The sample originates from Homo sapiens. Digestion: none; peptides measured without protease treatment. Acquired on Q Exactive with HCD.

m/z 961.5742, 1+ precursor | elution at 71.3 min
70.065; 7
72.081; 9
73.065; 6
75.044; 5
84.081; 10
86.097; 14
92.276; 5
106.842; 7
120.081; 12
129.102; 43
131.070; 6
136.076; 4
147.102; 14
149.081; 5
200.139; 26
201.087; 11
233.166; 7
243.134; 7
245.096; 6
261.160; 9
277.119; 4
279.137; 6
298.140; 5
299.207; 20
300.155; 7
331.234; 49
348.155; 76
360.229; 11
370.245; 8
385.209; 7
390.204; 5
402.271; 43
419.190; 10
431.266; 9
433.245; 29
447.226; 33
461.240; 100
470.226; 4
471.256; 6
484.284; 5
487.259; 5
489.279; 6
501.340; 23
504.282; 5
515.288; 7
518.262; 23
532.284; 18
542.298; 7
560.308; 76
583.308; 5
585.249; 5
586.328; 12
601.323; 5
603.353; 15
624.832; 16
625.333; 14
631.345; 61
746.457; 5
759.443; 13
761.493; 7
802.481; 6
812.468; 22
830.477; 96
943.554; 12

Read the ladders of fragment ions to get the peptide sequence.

The precursor has m/z 961.5742 and charge 1+, which gives a neutral mass of 960.567 Da.

Here is the y series, read from the C-terminus and starting from water plus a proton (19.018):
y? 331.234: +312.216 = a mass that would fit R + R
y? 402.271: +71.037 = A
y? 501.340: +99.069 = V
y? 761.493: +260.153 = a gap that may be F + L/I (this step gives no order)
From the final y ion to the whole peptide (MH+): 200.08 = a gap that may be A + E, or C + P (this step gives no order)

The b series is read from the N-terminus and starts from a proton (1.007):
b2 201.087: +200.080 = a gap that may be A + E, or C + P (this step gives no order)
b3 348.155: +147.068 = F
b4 461.240: +113.085 = L/I
b5 560.308: +99.068 = V
b6 631.345: +71.037 = A
b7 759.443: +128.098 = K
b8 830.477: +71.034 = A
Between the last b ion and the whole peptide (MH+ - H2O): 113.09 = L/I

What the steps support is [200.080 Da]FLVAKAL; they leave the rest open. L stands for leucine or isoleucine, which have the same mass.

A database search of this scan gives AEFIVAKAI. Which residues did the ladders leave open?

Gap 200.080 -> AE (200.080)
The whole peptide comes to 960.564 Da, against 960.567 measured.

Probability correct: 0.99
What each peak is: y3 331.234; y4 402.271; y5 501.340; y7 761.493; b2 201.087; b3 348.155; b4 461.240; b5 560.308; b6 631.345; b7 759.443; b8 830.477; b5-H2O 542.298; b8-H2O 812.468; a4 433.245; a6 603.353; a8 802.481; p-H2O 943.554; internal AK 200.139; internal FI-CO 233.166; internal FI 261.160; internal EF 277.119; internal VAK 299.207; internal FIV 360.229; internal VAKA 370.245; internal EFI 390.204; internal FIVA 431.266; Imm-V 72.081; Imm-K-NH3 84.081; Imm-L/I 86.097; Imm-F 120.081